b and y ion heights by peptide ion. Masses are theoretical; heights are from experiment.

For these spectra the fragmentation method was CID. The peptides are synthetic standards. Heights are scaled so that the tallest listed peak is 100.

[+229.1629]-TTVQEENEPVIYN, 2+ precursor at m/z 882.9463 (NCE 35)
296.1241 11 y2+
409.2082 7 y3+
531.3340 4 b3+
605.3293 43 y5+
659.3926 5 b4+
734.3719 7 y6+
788.4351 5 b5+
848.4149 5 y7+
917.4777 11 b6+
977.4575 1 y8+
1031.5206 11 b7+
1106.5000 1 y9+
1160.5632 100 b8+
1234.5586 3 y10+
1356.6844 25 b10+
1469.7686 37 b11+

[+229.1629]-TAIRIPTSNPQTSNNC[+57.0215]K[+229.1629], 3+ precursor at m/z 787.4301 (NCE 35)
331.2179 3 b1+
336.2237 6 b4++
376.2757 9 y1+
402.2550 3 b2+
476.7396 3 y6++
515.3391 6 b3+
535.3320 6 b8++
536.3064 15 y2+
589.2953 27 y8++
592.3535 30 b9++
640.8798 6 b10++
650.3493 9 y3+
671.4402 6 b4+
704.9091 30 b11++
740.3566 6 y11++
755.4330 100 b12++
764.3922 15 y4+
851.4243 21 y5+
855.9705 9 b14++
912.9919 21 b15++
923.4756 3 y14++
952.4719 24 y6+
982.6247 6 b7+
993.0073 9 b16++
1015.5361 15 y16++
1080.5305 9 y7+
1177.5833 21 y8+
1183.6996 15 b9+
1576.7587 3 y12+

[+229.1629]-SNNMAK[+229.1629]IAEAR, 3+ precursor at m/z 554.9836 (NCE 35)
175.1190 4 y1+
246.1561 38 y2+
317.2022 1 b1+
431.2452 2 b2+
446.2358 2 y4+
458.7925 1 y6++
494.3111 1 y7++
545.2881 10 b3+
609.3575 16 b7++
616.8528 2 y9++
644.8760 23 b8++
673.8742 3 y10++
676.3286 2 b4+
709.3973 100 b9++
744.9159 24 b10++
747.3657 3 b5+

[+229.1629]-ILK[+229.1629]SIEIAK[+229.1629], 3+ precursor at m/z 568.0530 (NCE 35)
188.6415 3 y1++
343.2543 23 b1+
376.2757 26 y1+
407.3018 40 b3++
447.3128 47 y2+
450.8178 66 b4++
456.3383 16 b2+
507.3598 100 b5++
560.3969 39 y3+
571.8811 41 b6++
623.9104 34 y7++
628.4232 48 b7++
663.9417 35 b8++
680.4524 92 y8++
689.4395 71 y4+
802.5236 14 y5+
813.5963 2 b3+
889.5556 22 y6+
900.6282 2 b4+
1013.7123 2 b5+
1142.7549 4 b6+
1255.8390 3 b7+
1326.8761 2 b8+

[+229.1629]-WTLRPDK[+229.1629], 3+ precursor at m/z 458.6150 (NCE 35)
188.6415 4 y1++
294.6814 23 y3++
372.7319 4 y4++
376.2757 66 y1+
393.7448 100 b4++
416.2495 8 b1+
429.2740 9 y5++
442.2712 3 b5++
479.7978 15 y6++
491.3027 13 y2+
499.7847 67 b6++
517.2972 32 b2+
588.3555 91 y3+
630.3813 17 b3+
744.4565 2 y4+

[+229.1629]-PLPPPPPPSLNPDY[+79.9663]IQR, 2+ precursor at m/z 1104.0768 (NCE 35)
416.2616 3 y3+
440.3070 93 b2+
537.3598 11 b3+
634.4125 3 b4+
641.7950 3 y10++
659.2913 25 y4+
690.3214 20 y11++
731.4653 2 b5+
738.8478 19 y12++
774.3182 3 y5+
787.3741 70 y13++
828.5181 1 b6+
835.9005 15 y14++
871.3710 24 y6+
884.4269 55 y15++
925.5709 4 b7+
940.9689 3 y16++
985.4139 17 y7+
1022.6236 6 b8+
1109.6556 5 b9+
1185.5300 11 y9+
1222.7397 8 b10+
1282.5828 12 y10+
1336.7826 20 b11+
1379.6355 23 y11+
1433.8354 2 b12+
1476.6882 29 y12+
1548.8623 13 b13+
1573.7411 61 y13+
1670.7938 39 y14+
1767.8466 100 y15+
1791.8920 2 b14+
1880.9307 1 y16+
1904.9761 2 b15+

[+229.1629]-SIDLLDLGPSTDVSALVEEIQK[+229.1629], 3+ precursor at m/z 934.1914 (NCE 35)
317.2022 1 b1+
376.2757 53 y1+
430.2863 3 b2+
487.7896 14 y6++
504.3343 70 y2+
544.3317 2 y7++
545.3132 6 b3+
617.4184 34 y3+
623.3662 1 y9++
658.3973 9 b4+
672.9005 2 y10++
730.4139 2 y11++
746.4610 32 y4+
771.4814 29 b5+
824.4537 2 y13++
872.9802 12 y14++
875.5035 55 y5+
886.5083 21 b6+
958.0329 5 y16++
974.5720 27 y6+
999.5924 100 b7+
1015.5464 2 y17++
1056.6139 51 b8+
1072.0884 2 y18++
1087.6560 10 y7+
1128.6305 6 y19++
1153.6666 2 b9+
1158.6931 7 y8+
1186.1439 22 y20++
1240.6986 5 b10+
1242.6859 2 y21++
1245.7252 6 y9+
1341.7463 7 b11+
1344.7936 3 y10+
1456.7733 4 b12+
1555.8417 15 b13+
1642.8737 5 b14+
1713.9108 9 b15+
1826.9949 5 b16+
1926.0632 4 b17+

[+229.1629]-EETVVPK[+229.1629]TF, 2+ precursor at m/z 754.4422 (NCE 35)
359.2128 12 b1+
460.2943 6 y6++
488.2554 20 b2+
589.3031 23 b3+
621.3789 32 b7++
624.3918 3 y3+
671.9028 35 b8++
688.3715 44 b4+
721.4446 100 y4+
787.4399 65 b5+
820.5130 25 y5+
884.4927 1 b6+
919.5814 9 y6+
1020.6291 19 y7+
1149.6716 11 y8+

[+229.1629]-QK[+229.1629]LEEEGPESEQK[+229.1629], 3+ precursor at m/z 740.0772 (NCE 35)
358.2288 17 b1+
376.2757 25 y1+
414.7890 15 b3++
425.2294 1 y5++
473.7558 18 y6++
479.3103 58 b4++
502.2665 4 y7++
504.3343 46 y2+
543.8316 68 b5++
566.7878 1 y8++
608.3529 100 b6++
633.3769 22 y3+
636.8636 66 b7++
685.3900 24 b8++
695.8304 1 y10++
715.4867 5 b2+
720.4089 62 y4+
749.9113 49 b9++
793.4273 27 b10++
828.5707 5 b3+
849.4515 22 y5+
857.9486 54 b11++
921.9779 31 b12++
931.0014 16 y12++
946.5043 32 y6+
957.6133 7 b4+
1003.5258 59 y7+
1086.6559 10 b5+
1132.5684 17 y8+
1215.6985 18 b6+
1261.6110 11 y9+
1272.7200 17 b7+
1390.6536 3 y10+
1498.8153 2 b9+
1503.7375 2 y11+
1714.8900 1 b11+

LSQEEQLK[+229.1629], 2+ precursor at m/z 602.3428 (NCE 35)
329.1819 2 b3+
376.2757 100 y1+
458.2245 12 b4+
489.3598 45 y2+
502.2847 30 y6++
545.8007 12 y7++
587.2672 16 b5+
617.4184 34 y3+
715.3257 17 b6+
746.4610 23 y4+
828.4098 38 b7+
875.5035 17 y5+
1003.5621 1 y6+

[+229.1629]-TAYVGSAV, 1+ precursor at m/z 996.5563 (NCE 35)
331.2179 8 b1+
402.2550 31 b2+
432.2453 1 y5+
565.3184 93 b3+
595.3086 1 y6+
664.3867 96 b4+
666.3457 2 y7+
721.4082 44 b5+
808.4402 81 b6+
879.4774 100 b7+

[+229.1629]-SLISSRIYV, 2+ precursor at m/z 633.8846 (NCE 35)
281.1496 8 y2+
317.2022 21 b1+
430.2863 33 b2+
437.2714 100 b6++
493.8134 29 b7++
543.3704 50 b3+
575.3451 58 b8++
717.4344 8 b5+
724.3988 38 y6+
837.4828 33 y7+
950.5670 29 y8+